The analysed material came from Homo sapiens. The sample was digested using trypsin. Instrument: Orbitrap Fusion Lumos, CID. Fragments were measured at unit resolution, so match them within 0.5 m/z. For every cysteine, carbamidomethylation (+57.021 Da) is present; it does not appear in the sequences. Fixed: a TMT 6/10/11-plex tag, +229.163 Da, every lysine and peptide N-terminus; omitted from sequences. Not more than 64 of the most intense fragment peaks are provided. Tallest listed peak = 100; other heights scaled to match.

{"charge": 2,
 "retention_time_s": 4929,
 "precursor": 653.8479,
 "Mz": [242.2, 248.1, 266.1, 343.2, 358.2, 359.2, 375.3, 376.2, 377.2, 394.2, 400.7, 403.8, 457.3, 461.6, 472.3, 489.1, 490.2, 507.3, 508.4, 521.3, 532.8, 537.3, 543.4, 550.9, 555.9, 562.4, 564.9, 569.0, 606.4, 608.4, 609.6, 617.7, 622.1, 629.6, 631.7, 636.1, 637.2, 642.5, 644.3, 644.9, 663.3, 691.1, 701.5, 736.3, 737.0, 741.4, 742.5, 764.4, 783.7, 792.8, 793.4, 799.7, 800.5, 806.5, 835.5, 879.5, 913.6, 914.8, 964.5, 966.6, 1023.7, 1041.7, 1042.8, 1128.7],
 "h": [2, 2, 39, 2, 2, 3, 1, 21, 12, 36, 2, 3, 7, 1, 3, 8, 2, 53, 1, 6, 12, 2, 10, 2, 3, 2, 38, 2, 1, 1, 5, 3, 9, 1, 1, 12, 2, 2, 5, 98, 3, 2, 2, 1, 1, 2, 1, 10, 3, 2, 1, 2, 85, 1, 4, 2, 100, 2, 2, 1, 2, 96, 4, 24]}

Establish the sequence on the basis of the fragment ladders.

For precursor m/z 653.8479 and charge 2+: neutral mass 1305.681 Da.

y ladder, starting at 19.018 for water plus a proton, read from the C-terminus:
y2 266.1: +247.1 = maybe C(+57.02) + S; order not shown
y3 394.2: +128.1 = Q
y4 507.3: +113.1 = L/I
y? 663.3: +156.0 = maybe R, or G + V; order not shown
y? 764.4: +101.1 = T
y? 835.5: +71.1 = A
y? 964.5: +129.0 = E
The gap from the last y ion to the whole peptide (MH+) is 342.2, which corresponds to L/I with the terminal +229.16

b ions read from the N-terminal end; the starting point is a proton (1.007):
b2 472.3: +471.3 = maybe E + L/I, or N + Q, after taking off the terminal +229.16; order not shown
b3 543.4: +71.1 = A
b4 644.3: +100.9 = T
b5 701.5: +57.2 = G
b6 800.5: +99.0 = V
b7 913.6: +113.1 = L/I
b8 1041.7: +128.1 = Q
b9 1128.7: +87.0 = S
Taking water and the last b ion from MH+ leaves 160.0 = C(+57.02)

Match = IEATGVIQSC, mass (calc.) = 1305.680 Da. These steps cannot tell L from I.

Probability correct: 0.99
Peak labels: y_2 (266.1); y_3-H2O (376.2); y_3 (394.2); b_2 (472.3); y_4 (507.3); y_4 M+1 (508.4); b_3 (543.4); b_4 (644.3); precursor-H2O 2+ (644.9); y_6 (663.3); b_5 (701.5); y_7 (764.4); b_6 (800.5); y_8 (835.5); b_7 (913.6); b_7 M+1 (914.8); y_9 (964.5); b_8-H2O (1023.7); b_8 (1041.7); b_8 M+1 (1042.8); b_9 (1128.7)